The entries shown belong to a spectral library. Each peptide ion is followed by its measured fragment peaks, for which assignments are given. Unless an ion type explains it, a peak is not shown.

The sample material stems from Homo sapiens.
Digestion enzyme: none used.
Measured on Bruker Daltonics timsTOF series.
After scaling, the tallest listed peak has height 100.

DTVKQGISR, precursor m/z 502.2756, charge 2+
	298.133	1 <b3-H2O>
	336.191	1 <y6-NH3 2+>
	344.704	4 <y6 2+>
	432.251	9 <y4>
	542.298	3 <y5-H2O>
	543.283	6 <y5-NH3>
	554.286	3 <b5-H2O>
	560.309	37 <y5>
	572.300	3 <b5>
	671.382	3 <y6-NH3>
	688.404	47 <y6>
	769.450	2 <y7-H2O>
	787.470	20 <y7>
	888.522	8 <y8>
	1003.540	100 <precursor>
Match confidence: 0.99

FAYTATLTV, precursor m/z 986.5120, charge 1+
	336.153	15 <AYT internal>
	382.166	17 <b3>
	387.223	19 <TATL internal>
	465.205	51 <b4-H2O>
	483.226	22 <b4>
	504.299	12 <y5>
	526.255	27 <a5>
	536.244	49 <b5-H2O>
	554.255	54 <b5>
	587.328	22 <y6-H2O>
	605.342	15 <y6>
	627.311	11 <a6>
	637.291	100 <b6-H2O>
	655.301	50 <b6>
	740.400	28 <a7>
	750.371	98 <b7-H2O>
	768.387	41 <b7>
	851.418	37 <b8-H2O>
	869.435	22 <b8>
	969.493	18 <precursor-NH3>
Match confidence: 0.98

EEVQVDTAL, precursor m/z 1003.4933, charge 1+
	259.095	26 <b2>
	343.155	22 <QVD internal>
	458.225	10 <a4>
	468.204	62 <b4-H2O>
	486.213	100 <b4>
	500.268	19 <y5-H2O>
	518.266	15 <y5>
	557.282	15 <a5>
	567.264	43 <b5-H2O>
	585.284	96 <b5>
	628.331	30 <y6-H2O>
	646.335	38 <y6>
	682.301	29 <b6-H2O>
	700.311	52 <b6>
	783.357	31 <b7-H2O>
	784.342	15 <b7-NH3>
	801.362	51 <b7>
	854.385	49 <b8-H2O>
	872.391	80 <b8>
	985.469	28 <precursor-H2O>
Match confidence: 0.99